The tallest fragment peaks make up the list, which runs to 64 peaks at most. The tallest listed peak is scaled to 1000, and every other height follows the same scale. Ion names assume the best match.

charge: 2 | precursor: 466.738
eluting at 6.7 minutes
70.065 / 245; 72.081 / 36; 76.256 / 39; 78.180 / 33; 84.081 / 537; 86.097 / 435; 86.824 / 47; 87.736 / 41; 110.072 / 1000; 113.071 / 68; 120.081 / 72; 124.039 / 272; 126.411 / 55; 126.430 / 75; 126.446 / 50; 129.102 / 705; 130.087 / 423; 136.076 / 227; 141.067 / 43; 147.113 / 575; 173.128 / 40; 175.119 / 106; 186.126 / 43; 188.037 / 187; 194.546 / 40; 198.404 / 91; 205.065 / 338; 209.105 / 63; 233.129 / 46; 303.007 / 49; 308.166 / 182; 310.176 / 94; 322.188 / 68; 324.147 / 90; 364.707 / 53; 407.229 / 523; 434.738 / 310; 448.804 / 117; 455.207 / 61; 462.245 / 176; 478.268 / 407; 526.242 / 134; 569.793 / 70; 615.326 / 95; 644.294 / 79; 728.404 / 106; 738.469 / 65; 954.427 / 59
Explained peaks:
- 147.113: y1
- 310.176: y2
- 407.229: y3
- 478.268: y4
- 615.326: y5
- 308.166: y5²⁺
- 728.404: y6
- 364.707: y6²⁺
- 205.065: b2
- 455.207: b4
- 526.242: b5
- 129.102: y1-H2O
- 130.087: y1-NH3
- 141.067: b2-CH4SO
- 462.245: b5-CH4SO
- 434.738: precursor-CH4SO²⁺
- 209.105: HA internal
- 322.188: IHA internal
- 70.065: imm. P
- 84.081: imm. K-NH3
- 86.097: imm. L/I
- 110.072: imm. H
- 136.076: imm. Y
What it could be:
* GM[+15.9949]IHAPYK: 99%
Formula: C42H65N11O11S
Share of listed intensity explained: 78%
Species: Sordaria macrospora
Residues whose order the peaks leave open: G1-M2

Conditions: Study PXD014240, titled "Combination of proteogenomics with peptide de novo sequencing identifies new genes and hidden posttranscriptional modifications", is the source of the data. This sample is of Sordaria macrospora origin. Experimental condition: strain: R19027 (wild type); genotype: wild type; genome: PRJNA391581; material: mycelium; time: 7 days; medium: BMM liquid medium; method: trypsin digestion, pH 8. Enzyme: trypsin.